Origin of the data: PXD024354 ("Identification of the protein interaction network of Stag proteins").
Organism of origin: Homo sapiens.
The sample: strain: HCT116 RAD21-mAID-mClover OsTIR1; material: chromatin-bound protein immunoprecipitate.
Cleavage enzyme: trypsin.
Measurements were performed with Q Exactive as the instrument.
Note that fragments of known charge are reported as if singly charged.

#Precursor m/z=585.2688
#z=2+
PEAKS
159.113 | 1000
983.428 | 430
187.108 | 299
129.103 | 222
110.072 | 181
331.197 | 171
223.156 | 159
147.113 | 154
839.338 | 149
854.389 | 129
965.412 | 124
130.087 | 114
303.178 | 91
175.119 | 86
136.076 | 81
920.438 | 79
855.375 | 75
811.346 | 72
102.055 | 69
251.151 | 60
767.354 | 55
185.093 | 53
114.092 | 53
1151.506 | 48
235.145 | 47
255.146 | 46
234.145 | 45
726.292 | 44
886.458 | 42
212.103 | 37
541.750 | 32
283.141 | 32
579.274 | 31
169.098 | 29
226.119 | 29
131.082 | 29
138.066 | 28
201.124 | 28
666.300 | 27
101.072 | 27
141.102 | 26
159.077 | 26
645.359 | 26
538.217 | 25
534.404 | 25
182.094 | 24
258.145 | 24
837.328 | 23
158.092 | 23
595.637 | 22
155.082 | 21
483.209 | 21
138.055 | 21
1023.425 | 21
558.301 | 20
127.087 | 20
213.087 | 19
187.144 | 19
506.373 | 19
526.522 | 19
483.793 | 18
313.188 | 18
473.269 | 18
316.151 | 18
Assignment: SVESTSPEPSK plus a sodium ion in place of a proton (+21.982 Da), site not determined [fairly high]
Observed mass: 1168.523 Da
Marked peaks: 159.113: a2 | 983.428: y9 | 187.108: b2 | 129.103: y1-18 | 331.197: y3 | 147.113: y1 | 839.338: b8 | 854.389: y8 | 965.412: y9-18 | 130.087: y1-17 | 811.346: a8 | 102.055: immonium E | 767.354: y7 | 185.093: internal-SP | 234.145: y2 | 541.750: y10^2 | 579.274: y5 | 169.098: b2-18 | 666.300: y6 | 483.209: y9-18^2 | 1023.425: b10 | 313.188: y3-18 | 316.151: b3